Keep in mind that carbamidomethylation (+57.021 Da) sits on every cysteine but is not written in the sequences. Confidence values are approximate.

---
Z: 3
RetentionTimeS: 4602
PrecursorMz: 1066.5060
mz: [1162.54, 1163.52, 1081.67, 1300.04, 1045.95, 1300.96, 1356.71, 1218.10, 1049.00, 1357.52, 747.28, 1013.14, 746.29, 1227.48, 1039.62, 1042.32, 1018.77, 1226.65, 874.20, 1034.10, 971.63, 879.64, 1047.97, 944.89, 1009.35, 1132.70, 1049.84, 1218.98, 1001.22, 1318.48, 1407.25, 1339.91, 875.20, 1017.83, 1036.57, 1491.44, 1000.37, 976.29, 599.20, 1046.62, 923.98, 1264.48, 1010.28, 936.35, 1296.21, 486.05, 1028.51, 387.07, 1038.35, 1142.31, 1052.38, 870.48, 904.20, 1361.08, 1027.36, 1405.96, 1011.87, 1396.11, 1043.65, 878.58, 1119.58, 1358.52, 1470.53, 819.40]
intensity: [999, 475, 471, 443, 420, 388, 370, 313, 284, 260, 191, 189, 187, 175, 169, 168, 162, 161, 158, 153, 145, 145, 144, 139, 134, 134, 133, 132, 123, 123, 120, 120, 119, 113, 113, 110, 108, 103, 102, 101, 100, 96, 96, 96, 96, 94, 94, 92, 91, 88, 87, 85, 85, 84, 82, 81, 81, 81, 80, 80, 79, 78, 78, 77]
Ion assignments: 387.07 -> b3 | 486.05 -> b4 | 599.20 -> b5 | 746.29 -> b6 | 874.20 -> b7 | 1162.54 -> y21^2 | 1226.65 -> y22^2 | 1300.04 -> y23^2 | 1318.48 -> b11 | 1356.71 -> y24^2 | 1361.08 -> b24^2 | 1470.53 -> y26^2
Ranked matches:
1. CPEVLFQPSFIGMEAPGIHETTYN[Deamidated]SIMK, probability 75%

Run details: Digested with trypsin. The fragmentation method was CID. Fragment m/z values are accurate only to about 0.5.